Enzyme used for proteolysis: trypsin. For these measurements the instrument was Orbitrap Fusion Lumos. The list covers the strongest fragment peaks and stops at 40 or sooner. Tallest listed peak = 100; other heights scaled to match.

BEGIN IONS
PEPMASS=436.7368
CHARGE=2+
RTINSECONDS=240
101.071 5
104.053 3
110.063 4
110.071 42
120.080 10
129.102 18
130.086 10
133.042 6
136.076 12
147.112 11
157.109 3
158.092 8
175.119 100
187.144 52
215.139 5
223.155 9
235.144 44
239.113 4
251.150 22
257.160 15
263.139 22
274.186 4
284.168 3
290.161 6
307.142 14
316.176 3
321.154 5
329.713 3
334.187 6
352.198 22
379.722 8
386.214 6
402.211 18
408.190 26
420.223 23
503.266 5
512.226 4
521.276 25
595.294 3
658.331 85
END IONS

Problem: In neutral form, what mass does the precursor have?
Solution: A neutral mass of 871.459 Da follows from (m/z − 1.00728) × 2.

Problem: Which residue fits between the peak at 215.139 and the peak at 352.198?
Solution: A gap of 137.059 fits histidine (H), residue mass 137.059.

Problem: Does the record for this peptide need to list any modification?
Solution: Yes. To report: carbamidomethylation on C6.

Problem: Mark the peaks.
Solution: y1 147.112, y2 307.142, y3 408.190, y4 521.276, y5 658.331, y6^2 386.214, b2 215.139, b3 352.198, y1-H2O 129.102, y1-NH3 130.086, y4-H2O 503.266, y5-NH3^2 321.154, b3-H2O 334.187, a2 187.144, int. LH-CO 223.155, int. LH 251.150, int. HLTC[+57.0215] 512.226, imm(H) 110.071, imm(C(cam)) 133.042

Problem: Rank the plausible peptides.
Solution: TLHLTC[+57.0215]K
Confidence in the match: 0.99
Also possible: -

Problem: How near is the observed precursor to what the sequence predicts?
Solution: The theoretical m/z is 436.7366, which gives an error of +0.5 ppm.

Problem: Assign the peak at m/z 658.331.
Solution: The ion observed at m/z 658.331 is y5. It represents the last 5 residues (HLTCK), charge 1+.

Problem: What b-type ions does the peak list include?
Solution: b2 and b3.

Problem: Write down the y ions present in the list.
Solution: y1, y2, y3, y4, y5 and y6.